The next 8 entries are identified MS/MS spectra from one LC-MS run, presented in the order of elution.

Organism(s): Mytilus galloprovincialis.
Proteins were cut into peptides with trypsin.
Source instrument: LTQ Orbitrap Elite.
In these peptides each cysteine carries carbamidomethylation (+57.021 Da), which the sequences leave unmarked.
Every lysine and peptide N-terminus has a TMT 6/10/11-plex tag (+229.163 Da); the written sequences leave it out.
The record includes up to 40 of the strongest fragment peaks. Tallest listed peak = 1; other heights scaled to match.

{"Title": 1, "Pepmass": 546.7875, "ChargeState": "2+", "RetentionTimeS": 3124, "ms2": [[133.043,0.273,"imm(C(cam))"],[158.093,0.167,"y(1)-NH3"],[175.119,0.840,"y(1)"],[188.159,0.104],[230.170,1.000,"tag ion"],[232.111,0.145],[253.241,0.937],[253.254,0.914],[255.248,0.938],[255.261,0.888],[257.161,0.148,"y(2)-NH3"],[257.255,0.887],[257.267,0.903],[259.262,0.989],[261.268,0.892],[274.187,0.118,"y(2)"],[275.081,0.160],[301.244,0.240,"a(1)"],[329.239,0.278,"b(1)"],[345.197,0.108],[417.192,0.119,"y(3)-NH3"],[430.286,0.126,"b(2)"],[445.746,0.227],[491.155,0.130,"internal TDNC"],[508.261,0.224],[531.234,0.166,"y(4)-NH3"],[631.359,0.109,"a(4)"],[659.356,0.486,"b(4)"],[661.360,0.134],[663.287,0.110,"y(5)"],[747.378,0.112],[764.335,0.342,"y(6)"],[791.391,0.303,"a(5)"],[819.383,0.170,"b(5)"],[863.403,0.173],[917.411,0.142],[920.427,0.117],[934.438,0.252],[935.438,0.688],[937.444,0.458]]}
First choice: VTDNCVR
Posterior probability: 0.98
Formula: C41[13C]4H78N13[15N]O15S; Monoisotopic mass: 1091.5596 Da; Explained intensity: 33%

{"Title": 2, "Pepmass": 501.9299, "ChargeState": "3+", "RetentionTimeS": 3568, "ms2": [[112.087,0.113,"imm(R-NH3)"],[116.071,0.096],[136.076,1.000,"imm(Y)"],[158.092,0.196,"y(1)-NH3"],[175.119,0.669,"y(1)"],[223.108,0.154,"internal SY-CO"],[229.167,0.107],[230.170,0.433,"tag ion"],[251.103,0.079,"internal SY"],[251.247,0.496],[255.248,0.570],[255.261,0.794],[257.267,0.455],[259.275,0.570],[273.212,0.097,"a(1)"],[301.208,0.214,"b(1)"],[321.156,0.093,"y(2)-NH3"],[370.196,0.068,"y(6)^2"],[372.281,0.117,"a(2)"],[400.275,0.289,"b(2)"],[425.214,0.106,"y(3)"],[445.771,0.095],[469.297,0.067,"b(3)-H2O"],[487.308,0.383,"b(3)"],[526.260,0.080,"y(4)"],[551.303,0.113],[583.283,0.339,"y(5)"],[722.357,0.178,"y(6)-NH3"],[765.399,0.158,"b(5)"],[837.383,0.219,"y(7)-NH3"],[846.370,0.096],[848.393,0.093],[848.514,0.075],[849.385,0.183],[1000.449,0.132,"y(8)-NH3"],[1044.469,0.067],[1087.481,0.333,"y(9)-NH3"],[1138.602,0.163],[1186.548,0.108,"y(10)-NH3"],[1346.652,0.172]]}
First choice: AVSYDRGTSYR
Posterior probability: 0.99
Formula: C62[13C]4H103N18[15N]O21; Monoisotopic mass: 1502.7680 Da; Explained intensity: 58%

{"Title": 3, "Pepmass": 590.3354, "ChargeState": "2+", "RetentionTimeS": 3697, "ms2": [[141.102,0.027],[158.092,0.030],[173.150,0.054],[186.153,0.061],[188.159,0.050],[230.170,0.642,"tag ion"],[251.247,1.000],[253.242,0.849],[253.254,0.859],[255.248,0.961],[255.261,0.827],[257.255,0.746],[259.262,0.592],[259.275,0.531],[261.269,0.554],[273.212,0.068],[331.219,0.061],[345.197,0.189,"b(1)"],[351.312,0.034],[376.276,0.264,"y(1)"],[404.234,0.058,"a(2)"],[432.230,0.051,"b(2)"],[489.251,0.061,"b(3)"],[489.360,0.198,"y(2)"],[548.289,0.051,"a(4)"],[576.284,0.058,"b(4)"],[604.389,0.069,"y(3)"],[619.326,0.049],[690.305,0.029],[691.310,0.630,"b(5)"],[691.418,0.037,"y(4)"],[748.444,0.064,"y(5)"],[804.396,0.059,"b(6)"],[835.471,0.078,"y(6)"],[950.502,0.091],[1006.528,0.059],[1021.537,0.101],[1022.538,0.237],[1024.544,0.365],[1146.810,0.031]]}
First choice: DSGSDIK
Posterior probability: 0.99
Formula: C44[13C]8H88N10[15N]2O18; Monoisotopic mass: 1178.6549 Da; Explained intensity: 23%

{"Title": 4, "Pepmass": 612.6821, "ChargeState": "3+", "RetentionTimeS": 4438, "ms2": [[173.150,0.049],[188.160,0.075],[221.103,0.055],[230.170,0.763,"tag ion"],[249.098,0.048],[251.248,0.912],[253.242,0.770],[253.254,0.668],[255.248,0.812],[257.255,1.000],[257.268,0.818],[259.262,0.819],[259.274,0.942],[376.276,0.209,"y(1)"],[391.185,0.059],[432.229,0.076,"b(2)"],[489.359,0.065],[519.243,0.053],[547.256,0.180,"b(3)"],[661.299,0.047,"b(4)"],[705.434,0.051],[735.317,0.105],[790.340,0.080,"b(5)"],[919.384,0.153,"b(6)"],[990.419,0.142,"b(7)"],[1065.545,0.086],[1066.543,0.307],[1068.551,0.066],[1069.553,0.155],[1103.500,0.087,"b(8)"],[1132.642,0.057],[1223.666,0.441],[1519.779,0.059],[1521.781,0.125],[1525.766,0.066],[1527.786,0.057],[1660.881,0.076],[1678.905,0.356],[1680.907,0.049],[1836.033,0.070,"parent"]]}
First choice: SDDNEEALKK
Posterior probability: 0.90
Formula: C70[13C]12H137N16[15N]3O27; Monoisotopic mass: 1835.0245 Da; Explained intensity: 16%

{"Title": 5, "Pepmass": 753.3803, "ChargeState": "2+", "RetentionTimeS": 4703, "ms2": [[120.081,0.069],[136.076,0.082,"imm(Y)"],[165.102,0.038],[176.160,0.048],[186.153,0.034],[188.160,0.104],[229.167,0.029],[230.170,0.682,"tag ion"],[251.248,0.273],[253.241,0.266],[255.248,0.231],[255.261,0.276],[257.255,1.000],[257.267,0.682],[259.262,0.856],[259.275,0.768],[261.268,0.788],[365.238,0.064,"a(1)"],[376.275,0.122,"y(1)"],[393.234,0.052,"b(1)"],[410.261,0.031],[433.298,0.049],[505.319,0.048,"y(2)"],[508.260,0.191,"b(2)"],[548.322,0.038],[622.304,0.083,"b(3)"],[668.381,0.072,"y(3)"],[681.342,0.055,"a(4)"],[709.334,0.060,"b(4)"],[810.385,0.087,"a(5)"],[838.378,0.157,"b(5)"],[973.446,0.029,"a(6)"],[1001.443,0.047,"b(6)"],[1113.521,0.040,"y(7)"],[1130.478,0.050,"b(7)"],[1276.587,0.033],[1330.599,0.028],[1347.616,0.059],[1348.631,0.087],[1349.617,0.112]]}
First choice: YDNSEYEK
Posterior probability: 0.90
Formula: C61[13C]8H102N12[15N]2O23; Monoisotopic mass: 1504.7451 Da; Explained intensity: 25%

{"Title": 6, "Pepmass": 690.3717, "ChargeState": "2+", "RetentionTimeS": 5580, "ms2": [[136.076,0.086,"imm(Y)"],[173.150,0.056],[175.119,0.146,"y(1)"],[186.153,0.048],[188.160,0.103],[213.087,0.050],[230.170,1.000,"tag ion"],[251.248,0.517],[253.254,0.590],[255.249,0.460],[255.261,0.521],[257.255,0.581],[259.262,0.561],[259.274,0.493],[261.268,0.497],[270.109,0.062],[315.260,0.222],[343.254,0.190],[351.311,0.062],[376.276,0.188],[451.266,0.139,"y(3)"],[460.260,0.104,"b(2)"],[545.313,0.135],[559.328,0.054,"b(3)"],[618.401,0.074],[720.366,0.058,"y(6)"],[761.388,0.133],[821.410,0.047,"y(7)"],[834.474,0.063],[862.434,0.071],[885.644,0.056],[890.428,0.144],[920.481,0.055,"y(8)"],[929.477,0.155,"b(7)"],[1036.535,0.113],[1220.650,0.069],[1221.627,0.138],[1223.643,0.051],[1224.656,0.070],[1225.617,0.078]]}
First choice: TEVTGPDLYR
Posterior probability: 0.90
Formula: C58[13C]4H99N14[15N]O20; Monoisotopic mass: 1378.7295 Da; Explained intensity: 22%

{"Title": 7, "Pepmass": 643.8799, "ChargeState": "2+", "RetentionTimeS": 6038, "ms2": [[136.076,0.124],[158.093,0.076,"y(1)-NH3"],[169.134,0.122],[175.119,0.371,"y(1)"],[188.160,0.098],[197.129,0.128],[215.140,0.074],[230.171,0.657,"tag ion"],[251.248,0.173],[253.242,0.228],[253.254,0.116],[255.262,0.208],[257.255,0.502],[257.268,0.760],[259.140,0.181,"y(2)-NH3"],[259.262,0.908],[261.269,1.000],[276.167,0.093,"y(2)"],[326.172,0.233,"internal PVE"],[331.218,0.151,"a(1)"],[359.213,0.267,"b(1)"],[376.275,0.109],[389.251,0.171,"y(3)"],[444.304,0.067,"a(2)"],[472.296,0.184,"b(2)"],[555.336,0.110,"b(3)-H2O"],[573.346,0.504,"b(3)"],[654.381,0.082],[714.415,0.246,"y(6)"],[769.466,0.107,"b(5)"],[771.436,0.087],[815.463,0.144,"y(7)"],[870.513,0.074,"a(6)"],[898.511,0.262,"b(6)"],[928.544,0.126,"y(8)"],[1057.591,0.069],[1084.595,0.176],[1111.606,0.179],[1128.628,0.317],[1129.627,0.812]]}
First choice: EITPVEITR
Posterior probability: 0.99
Formula: C54[13C]4H100N13[15N]O18; Monoisotopic mass: 1285.7445 Da; Explained intensity: 39%

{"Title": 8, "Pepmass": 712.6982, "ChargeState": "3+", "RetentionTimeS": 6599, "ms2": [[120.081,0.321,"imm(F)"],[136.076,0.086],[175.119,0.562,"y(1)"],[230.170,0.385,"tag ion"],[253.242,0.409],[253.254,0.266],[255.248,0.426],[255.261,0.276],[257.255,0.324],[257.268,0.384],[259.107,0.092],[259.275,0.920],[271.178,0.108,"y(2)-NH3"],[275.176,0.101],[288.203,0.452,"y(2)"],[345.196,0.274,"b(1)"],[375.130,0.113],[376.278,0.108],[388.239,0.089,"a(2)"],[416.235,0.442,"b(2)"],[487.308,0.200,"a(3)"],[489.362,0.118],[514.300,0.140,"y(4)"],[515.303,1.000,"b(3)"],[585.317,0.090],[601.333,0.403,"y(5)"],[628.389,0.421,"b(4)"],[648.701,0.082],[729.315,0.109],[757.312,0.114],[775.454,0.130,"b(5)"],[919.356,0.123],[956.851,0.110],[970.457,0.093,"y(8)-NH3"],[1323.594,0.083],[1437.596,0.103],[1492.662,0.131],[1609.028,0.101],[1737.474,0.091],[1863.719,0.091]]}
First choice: DAVIFTTDGDRDSPELR
Posterior probability: 0.99
Formula: C88[13C]4H147N24[15N]O33; Monoisotopic mass: 2135.0698 Da; Explained intensity: 51%